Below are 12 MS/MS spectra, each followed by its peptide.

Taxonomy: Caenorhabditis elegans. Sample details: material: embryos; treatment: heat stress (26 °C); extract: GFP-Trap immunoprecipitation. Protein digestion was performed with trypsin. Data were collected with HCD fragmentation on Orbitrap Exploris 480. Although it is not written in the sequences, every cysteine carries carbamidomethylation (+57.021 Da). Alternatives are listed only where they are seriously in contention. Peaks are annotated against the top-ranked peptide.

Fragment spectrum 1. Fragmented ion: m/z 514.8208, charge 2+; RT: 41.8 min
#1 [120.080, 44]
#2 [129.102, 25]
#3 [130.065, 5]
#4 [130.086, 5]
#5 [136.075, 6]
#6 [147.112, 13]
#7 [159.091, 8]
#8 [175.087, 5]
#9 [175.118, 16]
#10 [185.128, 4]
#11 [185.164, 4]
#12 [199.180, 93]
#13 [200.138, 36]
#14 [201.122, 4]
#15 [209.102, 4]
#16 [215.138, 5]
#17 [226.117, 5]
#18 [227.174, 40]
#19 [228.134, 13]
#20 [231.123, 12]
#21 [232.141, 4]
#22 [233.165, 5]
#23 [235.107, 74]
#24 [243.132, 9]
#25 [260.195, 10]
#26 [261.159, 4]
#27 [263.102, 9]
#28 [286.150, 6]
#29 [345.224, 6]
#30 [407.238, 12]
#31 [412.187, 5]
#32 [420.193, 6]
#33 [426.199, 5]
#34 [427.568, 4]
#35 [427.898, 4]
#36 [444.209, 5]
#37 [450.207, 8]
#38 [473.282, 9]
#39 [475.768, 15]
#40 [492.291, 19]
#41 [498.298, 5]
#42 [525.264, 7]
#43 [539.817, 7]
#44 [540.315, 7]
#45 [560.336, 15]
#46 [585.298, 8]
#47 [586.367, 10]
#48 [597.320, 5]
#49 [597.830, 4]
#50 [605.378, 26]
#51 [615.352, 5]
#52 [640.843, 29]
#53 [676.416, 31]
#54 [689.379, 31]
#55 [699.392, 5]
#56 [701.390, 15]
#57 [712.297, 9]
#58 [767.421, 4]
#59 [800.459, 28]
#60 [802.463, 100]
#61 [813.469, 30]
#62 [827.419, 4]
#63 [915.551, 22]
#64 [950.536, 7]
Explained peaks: 147.112 (y1 +K) | 260.195 (y2 +L) | 560.336 (y5 +NSV) | 689.379 (y6 +E) | 802.463 (y7 +L) | 915.551 (y8 +L) | 227.174 (b2 +LL) | 129.102 (y1-H2O) | 130.086 (y1-NH3) | 215.138 (y4-NH3(2+)) | 199.180 (a2) | 444.209 (internal LENS)
Peptide matches:
* LLLENSVLK	0.99
Precursor mass error: -0.7 ppm
Source protein: MAD (Yeast Mitosis arrest DeFicient) related (mdf-1, G5EFM0)
Organism: Caenorhabditis elegans
Order not shown by the fragments: N5-V7

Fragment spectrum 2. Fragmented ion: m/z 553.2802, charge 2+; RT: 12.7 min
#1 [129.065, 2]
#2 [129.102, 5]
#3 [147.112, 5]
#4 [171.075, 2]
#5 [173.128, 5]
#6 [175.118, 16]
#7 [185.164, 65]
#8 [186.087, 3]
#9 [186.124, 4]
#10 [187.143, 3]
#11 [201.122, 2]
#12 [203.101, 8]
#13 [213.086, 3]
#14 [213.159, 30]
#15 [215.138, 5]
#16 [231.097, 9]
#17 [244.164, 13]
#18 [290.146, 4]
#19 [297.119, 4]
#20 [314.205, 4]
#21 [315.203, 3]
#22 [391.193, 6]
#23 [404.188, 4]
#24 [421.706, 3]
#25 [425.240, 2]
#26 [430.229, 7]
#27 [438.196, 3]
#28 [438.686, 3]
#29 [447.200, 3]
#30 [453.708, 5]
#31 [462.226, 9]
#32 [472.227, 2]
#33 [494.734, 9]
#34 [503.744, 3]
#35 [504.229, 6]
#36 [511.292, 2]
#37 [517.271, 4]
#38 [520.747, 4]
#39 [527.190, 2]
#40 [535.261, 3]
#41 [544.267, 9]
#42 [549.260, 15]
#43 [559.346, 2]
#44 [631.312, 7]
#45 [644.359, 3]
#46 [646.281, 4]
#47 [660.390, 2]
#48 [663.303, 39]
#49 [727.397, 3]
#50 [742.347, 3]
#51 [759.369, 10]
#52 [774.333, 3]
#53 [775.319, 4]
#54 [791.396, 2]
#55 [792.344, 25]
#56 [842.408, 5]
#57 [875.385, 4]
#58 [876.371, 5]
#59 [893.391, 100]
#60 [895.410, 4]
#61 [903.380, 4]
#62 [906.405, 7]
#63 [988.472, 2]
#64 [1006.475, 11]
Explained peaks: 175.118 (y1 +R) | 290.146 (y2 +D) | 391.193 (y3 +T) | 462.226 (y4 +A) | 549.260 (y5 +S) | 663.303 (y6 +N) | 792.344 (y7 +E) | 893.391 (y8 +T) | 447.200 (y8(2+)) | 1006.475 (y9 +L) | 503.744 (y9(2+)) | 213.159 (b2 +VL) | 314.205 (b3 +T) | 646.281 (y6-NH3) | 774.333 (y7-H2O) | 775.319 (y7-NH3) | 875.385 (y8-H2O) | 876.371 (y8-NH3) | 438.196 (y8-H2O(2+)) | 438.686 (y8-NH3(2+)) | 988.472 (y9-H2O) | 494.734 (y9-H2O(2+)) | 425.240 (b4-H2O) | 185.164 (a2) | 544.267 (precursor-H2O(2+)) | 187.143 (internal LT-CO) | 203.101 (internal TE-CO) | 213.086 (internal TE-H2O) | 215.138 (internal LT) | 231.097 (internal TE)
Peptide matches:
* VLTENSATDR	0.99
Precursor mass error: +4.3 ppm
Source protein: Ankyrin repeat and LEM domain-containing protein 2 homolog (lem-4, H2KZB2)
Organism: Caenorhabditis elegans
Order not shown by the fragments: none

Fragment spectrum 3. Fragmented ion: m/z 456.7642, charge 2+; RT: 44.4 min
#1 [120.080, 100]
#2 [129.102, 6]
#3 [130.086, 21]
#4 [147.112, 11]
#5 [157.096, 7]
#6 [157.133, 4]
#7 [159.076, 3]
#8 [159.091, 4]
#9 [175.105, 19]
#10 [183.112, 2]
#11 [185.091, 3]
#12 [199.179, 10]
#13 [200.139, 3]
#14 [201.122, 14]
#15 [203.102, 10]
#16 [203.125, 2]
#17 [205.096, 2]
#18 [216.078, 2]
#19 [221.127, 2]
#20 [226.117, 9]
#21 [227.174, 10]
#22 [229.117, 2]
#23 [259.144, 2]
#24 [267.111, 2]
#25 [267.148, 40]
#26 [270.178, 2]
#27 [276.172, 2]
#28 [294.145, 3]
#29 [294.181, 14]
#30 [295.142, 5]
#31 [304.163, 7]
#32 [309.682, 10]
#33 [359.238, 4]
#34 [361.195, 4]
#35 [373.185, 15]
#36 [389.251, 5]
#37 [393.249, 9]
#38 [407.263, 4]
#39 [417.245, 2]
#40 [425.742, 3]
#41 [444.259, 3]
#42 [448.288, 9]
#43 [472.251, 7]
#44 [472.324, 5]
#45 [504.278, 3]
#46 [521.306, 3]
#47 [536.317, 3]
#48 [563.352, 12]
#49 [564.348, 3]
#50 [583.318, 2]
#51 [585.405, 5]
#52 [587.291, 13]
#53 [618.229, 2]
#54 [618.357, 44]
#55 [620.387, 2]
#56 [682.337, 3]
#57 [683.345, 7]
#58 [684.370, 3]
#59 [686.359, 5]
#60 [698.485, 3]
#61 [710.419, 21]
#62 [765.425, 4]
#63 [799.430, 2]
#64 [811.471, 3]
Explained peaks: 147.112 (y1 +K) | 294.181 (y2 +F) | 407.263 (y3 +I) | 563.352 (y5 +GV) | 710.419 (y6 +F) | 811.471 (y7 +T) | 203.102 (b2 +TT) | 129.102 (y1-H2O) | 130.086 (y1-NH3) | 276.172 (y2-H2O) | 389.251 (y3-H2O) | 185.091 (b2-H2O) | 175.105 (a2) | 157.096 (internal GV) | 205.096 (internal FG) | 270.178 (internal GVI) | 304.163 (internal FGV) | 417.245 (internal FGVI) | 120.080 (imm. F)
Peptide matches:
* TTFGVIFK	0.99
Precursor mass error: +2.4 ppm
Source protein: FANCD2 (fcd-2, Q9U2H4)
Organism: Caenorhabditis elegans
Order not shown by the fragments: G4-V5

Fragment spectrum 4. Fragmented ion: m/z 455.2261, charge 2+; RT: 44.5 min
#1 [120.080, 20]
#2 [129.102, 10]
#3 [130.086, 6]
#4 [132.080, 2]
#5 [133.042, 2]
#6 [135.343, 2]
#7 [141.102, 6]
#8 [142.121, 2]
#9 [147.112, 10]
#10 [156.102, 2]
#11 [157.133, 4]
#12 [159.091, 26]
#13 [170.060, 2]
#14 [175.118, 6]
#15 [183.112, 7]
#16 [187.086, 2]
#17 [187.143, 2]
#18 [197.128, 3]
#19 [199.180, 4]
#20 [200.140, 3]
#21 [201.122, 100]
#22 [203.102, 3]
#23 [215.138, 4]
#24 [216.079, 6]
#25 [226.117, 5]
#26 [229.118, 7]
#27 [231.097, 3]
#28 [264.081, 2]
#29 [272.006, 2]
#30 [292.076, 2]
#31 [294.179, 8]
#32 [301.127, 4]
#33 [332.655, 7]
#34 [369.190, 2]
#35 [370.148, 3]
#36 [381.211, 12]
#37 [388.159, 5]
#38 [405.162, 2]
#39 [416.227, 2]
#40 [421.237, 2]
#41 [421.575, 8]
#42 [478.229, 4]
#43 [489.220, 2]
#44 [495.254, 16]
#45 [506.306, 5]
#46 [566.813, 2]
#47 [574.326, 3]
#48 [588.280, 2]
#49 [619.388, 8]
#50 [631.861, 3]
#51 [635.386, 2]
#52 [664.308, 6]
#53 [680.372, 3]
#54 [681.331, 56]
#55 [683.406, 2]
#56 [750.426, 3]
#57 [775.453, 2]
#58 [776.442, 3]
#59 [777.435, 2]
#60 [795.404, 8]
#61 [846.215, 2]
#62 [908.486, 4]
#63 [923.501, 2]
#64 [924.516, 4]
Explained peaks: 147.112 (y1 +K) | 294.179 (y2 +F) | 381.211 (y3 +S) | 495.254 (y4 +N) | 681.331 (y5 +W) | 229.118 (b2 +DL) | 129.102 (y1-H2O) | 130.086 (y1-NH3) | 478.229 (y4-NH3) | 664.308 (y5-NH3) | 332.655 (y5-NH3(2+)) | 201.122 (a2) | 301.127 (internal WN) | 370.148 (internal WNS-H2O) | 388.159 (internal WNS) | 120.080 (imm. F) | 159.091 (imm. W)
Peptide matches:
* DLWNSFK	0.98
Precursor mass error: -1.7 ppm
Source protein: TBC1 domain family member 15 (tbc-14, A0A164D380)
Organism: Caenorhabditis elegans
Order not shown by the fragments: D1-L2

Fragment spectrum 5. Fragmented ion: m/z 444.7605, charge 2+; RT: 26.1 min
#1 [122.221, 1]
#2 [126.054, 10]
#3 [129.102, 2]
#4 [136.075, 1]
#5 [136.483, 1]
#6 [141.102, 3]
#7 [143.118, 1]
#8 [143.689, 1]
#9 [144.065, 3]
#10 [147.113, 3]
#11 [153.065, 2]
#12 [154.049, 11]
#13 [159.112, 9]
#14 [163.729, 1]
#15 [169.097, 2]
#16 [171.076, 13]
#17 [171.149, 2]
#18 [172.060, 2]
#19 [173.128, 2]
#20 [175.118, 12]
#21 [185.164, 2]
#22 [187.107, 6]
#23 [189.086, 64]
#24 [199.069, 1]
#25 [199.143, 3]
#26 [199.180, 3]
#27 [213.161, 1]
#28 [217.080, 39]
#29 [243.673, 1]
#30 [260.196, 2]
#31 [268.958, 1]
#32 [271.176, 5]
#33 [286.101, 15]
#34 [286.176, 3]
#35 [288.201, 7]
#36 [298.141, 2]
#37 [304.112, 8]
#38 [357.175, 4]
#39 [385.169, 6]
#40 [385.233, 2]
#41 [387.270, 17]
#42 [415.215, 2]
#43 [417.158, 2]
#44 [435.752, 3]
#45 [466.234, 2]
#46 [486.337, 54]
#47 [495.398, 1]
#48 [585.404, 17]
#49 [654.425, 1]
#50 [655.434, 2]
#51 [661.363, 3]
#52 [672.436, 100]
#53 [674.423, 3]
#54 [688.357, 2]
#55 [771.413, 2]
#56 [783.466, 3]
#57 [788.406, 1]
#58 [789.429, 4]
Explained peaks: 175.118 (y1 +R) | 288.201 (y2 +I) | 387.270 (y3 +V) | 486.337 (y4 +V) | 243.673 (y4(2+)) | 585.404 (y5 +V) | 672.436 (y6 +S) | 217.080 (b2 +SE) | 304.112 (b3 +S) | 271.176 (y2-NH3) | 654.425 (y6-H2O) | 783.466 (y7-H2O) | 199.069 (b2-H2O) | 286.101 (b3-H2O) | 385.169 (b4-H2O) | 189.086 (a2) | 435.752 (precursor-H2O(2+)) | 159.112 (internal SV-CO) | 169.097 (internal SV-H2O) | 171.149 (internal VV-CO) | 185.164 (internal VI-CO) | 187.107 (internal SV) | 199.143 (internal VV) | 213.161 (internal VI) | 286.176 (internal SVV) | 415.215 (internal ESVV)
Peptide matches:
* SESVVVIR	0.99
Precursor mass error: -1.3 ppm
Source protein: Eukaryotic translation initiation factor 2 subunit 1 (eif-2alpha, Q9BKU3)
Organism: Caenorhabditis elegans
Order not shown by the fragments: S1-E2

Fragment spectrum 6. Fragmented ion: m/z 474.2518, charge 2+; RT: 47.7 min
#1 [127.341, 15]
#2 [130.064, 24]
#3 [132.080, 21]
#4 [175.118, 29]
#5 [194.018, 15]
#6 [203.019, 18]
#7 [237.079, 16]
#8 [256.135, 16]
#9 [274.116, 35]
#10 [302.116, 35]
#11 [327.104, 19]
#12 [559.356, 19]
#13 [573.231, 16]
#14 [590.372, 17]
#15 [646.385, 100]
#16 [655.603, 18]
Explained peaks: 175.118 (y1 +R) | 559.356 (y5) | 646.385 (y6 +S) | 302.116 (b2 +DW) | 274.116 (a2)
Peptide matches:
* DWSTLLGR	0.90
Precursor mass error: +1.9 ppm
Source protein: Zinc finger, CCHC-type (CELE_T26C11.4, G1K0V4)
Organism: Caenorhabditis elegans
Order not shown by the fragments: D1-W2, T4-G7

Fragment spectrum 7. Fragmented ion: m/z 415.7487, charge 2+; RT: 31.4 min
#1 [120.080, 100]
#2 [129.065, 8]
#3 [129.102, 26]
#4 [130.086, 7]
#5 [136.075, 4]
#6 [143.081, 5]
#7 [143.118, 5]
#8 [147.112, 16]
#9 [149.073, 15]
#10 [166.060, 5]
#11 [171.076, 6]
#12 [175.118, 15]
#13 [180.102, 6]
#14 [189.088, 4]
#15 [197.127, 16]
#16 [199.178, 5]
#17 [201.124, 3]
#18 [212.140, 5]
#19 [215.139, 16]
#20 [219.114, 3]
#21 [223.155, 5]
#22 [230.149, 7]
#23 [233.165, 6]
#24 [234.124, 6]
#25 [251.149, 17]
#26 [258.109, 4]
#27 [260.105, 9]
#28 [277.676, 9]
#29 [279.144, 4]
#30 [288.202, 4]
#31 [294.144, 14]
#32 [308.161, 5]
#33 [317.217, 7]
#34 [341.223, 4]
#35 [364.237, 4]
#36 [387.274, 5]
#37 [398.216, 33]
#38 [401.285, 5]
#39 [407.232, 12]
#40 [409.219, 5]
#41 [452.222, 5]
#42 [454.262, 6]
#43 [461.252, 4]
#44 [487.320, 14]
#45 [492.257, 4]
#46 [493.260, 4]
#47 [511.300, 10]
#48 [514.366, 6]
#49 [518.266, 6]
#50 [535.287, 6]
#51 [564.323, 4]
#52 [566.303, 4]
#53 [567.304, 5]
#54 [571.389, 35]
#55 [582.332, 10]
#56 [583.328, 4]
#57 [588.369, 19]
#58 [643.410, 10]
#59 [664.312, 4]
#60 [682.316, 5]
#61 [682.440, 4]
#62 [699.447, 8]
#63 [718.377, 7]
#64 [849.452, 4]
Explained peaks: 175.118 (y1 +R) | 288.202 (y2 +I) | 387.274 (y3 +V) | 571.389 (y5 +AL) | 699.447 (y6 +Q) | 260.105 (b2 +MQ) | 407.232 (precursor-NH3(2+))
Peptide matches:
* MQALVIR	0.90
Precursor mass error: -1.9 ppm
Source protein: Sex-determining protein fem-1 (fem-1, P17221)
Organism: Caenorhabditis elegans
Order not shown by the fragments: A3-L4

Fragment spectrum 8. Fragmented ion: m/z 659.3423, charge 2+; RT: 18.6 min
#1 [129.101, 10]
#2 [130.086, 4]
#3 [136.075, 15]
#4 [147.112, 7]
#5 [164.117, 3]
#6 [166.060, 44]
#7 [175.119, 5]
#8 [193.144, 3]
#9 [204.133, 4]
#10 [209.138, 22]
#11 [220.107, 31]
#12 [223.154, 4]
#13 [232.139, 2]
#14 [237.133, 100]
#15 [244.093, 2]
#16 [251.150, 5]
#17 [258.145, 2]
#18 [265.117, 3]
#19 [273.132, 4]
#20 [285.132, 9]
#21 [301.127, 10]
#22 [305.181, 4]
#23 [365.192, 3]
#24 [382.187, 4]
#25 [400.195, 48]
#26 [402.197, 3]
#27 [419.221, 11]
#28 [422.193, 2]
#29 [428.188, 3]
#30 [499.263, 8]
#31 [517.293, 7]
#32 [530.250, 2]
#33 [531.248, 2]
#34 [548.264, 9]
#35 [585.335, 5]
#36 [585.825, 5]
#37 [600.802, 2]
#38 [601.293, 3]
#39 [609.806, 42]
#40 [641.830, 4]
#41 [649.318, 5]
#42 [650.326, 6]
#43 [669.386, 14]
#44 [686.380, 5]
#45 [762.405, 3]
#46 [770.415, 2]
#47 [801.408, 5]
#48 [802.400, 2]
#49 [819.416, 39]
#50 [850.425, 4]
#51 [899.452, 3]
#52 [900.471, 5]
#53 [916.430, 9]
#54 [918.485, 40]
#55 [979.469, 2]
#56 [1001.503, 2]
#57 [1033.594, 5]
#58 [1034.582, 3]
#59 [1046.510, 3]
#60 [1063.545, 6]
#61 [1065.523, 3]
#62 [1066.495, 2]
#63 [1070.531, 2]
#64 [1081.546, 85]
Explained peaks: 147.112 (y1 +K) | 305.181 (y3 +GT) | 419.221 (y4 +N) | 548.264 (y5 +E) | 819.416 (y8 +GTL) | 918.485 (y9 +V) | 1081.546 (y10 +Y) | 609.806 (y11(2+) +H) | 237.133 (b2 +VH) | 400.195 (b3 +Y) | 499.263 (b4 +V) | 770.415 (b7 +GTL) | 899.452 (b8 +E) | 129.101 (y1-H2O) | 130.086 (y1-NH3) | 402.197 (y4-NH3) | 530.250 (y5-H2O) | 801.408 (y8-H2O) | 900.471 (y9-H2O) | 1063.545 (y10-H2O) | 600.802 (y11-H2O(2+)) | 601.293 (y11-NH3(2+)) | 382.187 (b3-H2O) | 209.138 (a2) | 244.093 (internal EN) | 258.145 (internal VGT) | 273.132 (internal HY-CO) | 301.127 (internal HY) | 136.075 (imm. Y)
Peptide matches:
* VHYVGTLENGTK	0.99
Precursor mass error: -1.8 ppm
Source protein: peptidylprolyl isomerase (fkb-6, O45418)
Organism: Caenorhabditis elegans
Order not shown by the fragments: G5-L7, G10-T11

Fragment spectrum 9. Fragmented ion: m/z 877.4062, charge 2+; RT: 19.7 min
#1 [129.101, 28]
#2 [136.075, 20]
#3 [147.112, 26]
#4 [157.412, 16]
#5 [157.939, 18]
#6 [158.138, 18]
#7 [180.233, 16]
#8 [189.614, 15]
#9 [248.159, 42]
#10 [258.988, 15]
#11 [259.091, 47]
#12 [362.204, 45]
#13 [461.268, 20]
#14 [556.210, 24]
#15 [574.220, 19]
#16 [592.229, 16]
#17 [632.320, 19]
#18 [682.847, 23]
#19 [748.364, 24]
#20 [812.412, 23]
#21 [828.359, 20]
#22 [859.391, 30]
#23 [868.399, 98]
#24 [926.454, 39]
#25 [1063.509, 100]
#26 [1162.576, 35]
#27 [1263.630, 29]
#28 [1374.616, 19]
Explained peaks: 147.112 (y1 +K) | 248.159 (y2 +T) | 362.204 (y3 +N) | 461.268 (y4 +V) | 812.412 (y7 +TYS) | 926.454 (y8 +N) | 1063.509 (y9 +H) | 1162.576 (y10 +V) | 1263.630 (y11 +T) | 632.320 (y11(2+)) | 682.847 (y12(2+) +T) | 748.364 (y13(2+) +M) | 259.091 (b2 +EE) | 592.229 (b5 +MTT) | 828.359 (b7 +VH) | 129.101 (y1-H2O) | 574.220 (b5-H2O) | 1374.616 (b12-H2O) | 868.399 (precursor-H2O(2+)) | 136.075 (imm. Y)
Peptide matches:
* EEMTTVHNTYSVNTK	0.99
Precursor mass error: -0.6 ppm
Source protein: Guanyl-specific ribonuclease pgl-1 (pgl-1, Q9TZQ3)
Organism: Caenorhabditis elegans
Order not shown by the fragments: T9-S11

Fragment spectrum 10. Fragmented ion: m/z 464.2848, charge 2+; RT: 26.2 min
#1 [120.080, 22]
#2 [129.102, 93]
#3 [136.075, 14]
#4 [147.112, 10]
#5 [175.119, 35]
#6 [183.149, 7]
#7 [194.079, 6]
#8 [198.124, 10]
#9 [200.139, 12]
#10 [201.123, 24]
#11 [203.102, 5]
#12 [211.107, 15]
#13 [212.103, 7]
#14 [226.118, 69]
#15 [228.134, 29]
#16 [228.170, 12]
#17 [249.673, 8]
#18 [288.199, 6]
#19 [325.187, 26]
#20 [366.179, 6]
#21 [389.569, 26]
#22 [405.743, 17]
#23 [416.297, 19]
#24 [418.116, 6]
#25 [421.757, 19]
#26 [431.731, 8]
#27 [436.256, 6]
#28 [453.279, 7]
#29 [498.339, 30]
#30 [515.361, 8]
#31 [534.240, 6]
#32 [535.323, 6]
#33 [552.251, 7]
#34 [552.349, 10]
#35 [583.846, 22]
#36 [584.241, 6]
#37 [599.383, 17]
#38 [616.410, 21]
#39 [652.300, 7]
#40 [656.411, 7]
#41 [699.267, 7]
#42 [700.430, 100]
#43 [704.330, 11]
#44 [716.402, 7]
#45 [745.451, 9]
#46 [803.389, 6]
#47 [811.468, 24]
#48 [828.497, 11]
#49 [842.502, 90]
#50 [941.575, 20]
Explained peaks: 175.119 (y1 +R) | 288.199 (y2 +I) | 498.339 (y4 +PL) | 249.673 (y4(2+)) | 599.383 (y5 +T) | 700.430 (y6 +T) | 828.497 (y7 +Q) | 228.134 (b2 +VQ) | 811.468 (y7-NH3) | 405.743 (y7-H2O(2+)) | 211.107 (b2-NH3) | 200.139 (a2)
Peptide matches:
* VQTTPLIR	0.99
Precursor mass error: +0.1 ppm
Source protein: Uncharacterized protein (mus-101, A0ACB1N2Z6)
Organism: Caenorhabditis elegans
Order not shown by the fragments: P5-L6

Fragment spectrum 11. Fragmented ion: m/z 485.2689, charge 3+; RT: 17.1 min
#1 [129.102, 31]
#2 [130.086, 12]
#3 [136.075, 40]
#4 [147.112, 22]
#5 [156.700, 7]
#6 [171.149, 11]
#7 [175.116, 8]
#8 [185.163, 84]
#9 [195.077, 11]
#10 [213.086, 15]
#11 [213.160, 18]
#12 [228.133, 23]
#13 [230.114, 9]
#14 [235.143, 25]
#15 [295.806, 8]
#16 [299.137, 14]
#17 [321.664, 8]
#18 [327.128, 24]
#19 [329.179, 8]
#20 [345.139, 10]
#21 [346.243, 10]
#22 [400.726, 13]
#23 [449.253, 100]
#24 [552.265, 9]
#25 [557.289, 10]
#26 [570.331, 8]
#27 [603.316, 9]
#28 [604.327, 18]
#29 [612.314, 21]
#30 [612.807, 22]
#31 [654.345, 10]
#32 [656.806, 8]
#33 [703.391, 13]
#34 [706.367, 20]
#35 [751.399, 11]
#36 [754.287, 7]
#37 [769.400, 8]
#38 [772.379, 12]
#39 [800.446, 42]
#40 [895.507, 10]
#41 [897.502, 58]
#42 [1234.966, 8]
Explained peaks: 147.112 (y1 +K) | 346.243 (y3 +AK) | 604.327 (y5 +EE) | 703.391 (y6 +V) | 800.446 (y7 +P) | 400.726 (y7(2+)) | 897.502 (y8 +P) | 449.253 (y8(2+)) | 213.160 (b2 +IV) | 557.289 (b5 +QTD) | 654.345 (b6 +P) | 751.399 (b7 +P) | 129.102 (y1-H2O) | 130.086 (y1-NH3) | 612.314 (y11-H2O(2+)) | 612.807 (y11-NH3(2+)) | 185.163 (a2) | 213.086 (internal DP) | 228.133 (internal VQ) | 230.114 (internal QT) | 327.128 (internal QTD-H2O) | 329.179 (internal VQT) | 345.139 (internal QTD) | 552.265 (internal PPVEE)
Peptide matches:
* IVQTDPPVEEAKK	0.99
Precursor mass error: +1.7 ppm
Source protein: Germline survival defective-1 (gls-1, Q8I4M5)
Organism: Caenorhabditis elegans
Order not shown by the fragments: I1-V2, Q3-D5, A11-K12

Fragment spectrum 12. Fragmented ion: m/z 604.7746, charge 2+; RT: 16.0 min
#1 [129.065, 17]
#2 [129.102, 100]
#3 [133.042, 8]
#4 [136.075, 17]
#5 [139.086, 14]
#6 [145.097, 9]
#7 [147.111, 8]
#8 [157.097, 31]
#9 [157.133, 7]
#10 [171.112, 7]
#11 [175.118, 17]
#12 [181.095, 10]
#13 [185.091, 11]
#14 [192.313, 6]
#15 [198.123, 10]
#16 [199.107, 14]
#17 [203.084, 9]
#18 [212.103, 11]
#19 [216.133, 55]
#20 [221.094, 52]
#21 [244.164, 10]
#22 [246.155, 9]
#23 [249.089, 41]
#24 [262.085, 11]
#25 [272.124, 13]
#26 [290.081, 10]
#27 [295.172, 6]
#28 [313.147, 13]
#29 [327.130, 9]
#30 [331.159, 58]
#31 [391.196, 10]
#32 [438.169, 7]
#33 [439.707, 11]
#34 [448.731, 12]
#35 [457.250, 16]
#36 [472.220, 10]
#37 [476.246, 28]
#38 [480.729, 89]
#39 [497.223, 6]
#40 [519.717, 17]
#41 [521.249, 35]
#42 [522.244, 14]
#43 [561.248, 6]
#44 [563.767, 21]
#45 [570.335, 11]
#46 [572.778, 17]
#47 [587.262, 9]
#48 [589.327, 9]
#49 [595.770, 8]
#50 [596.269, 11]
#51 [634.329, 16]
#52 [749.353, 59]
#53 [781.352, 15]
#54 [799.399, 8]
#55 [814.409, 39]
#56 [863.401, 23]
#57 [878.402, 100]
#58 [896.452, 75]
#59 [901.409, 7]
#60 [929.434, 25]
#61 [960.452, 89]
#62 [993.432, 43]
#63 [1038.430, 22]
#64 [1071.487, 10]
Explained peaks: 175.118 (y1 +R) | 521.249 (y4 +AQM[+15.9949]) | 634.329 (y5 +L) | 749.353 (y6 +D) | 863.401 (y7 +N) | 960.452 (y8 +P) | 480.729 (y8(2+)) | 249.089 (b2 +M[+15.9949]T) | 457.250 (y4-CH4SO) | 570.335 (y5-CH4SO) | 799.399 (y7-CH4SO) | 896.452 (y8-CH4SO) | 448.731 (y8-CH4SO(2+)) | 472.220 (y8-NH3(2+)) | 522.244 (y9-H2O(2+)) | 185.091 (b2-CH4SO) | 221.094 (a2) | 595.770 (precursor-H2O(2+)) | 313.147 (internal TPN) | 327.130 (internal PND)
Peptide matches:
* M[+15.9949]TPNDLAQM[+15.9949]R	0.99
Precursor mass error: +1.7 ppm
Source protein: RRM domain-containing protein (hrpc-1, Q9TZI2)
Organism: Caenorhabditis elegans
Order not shown by the fragments: M1-T2, A7-M9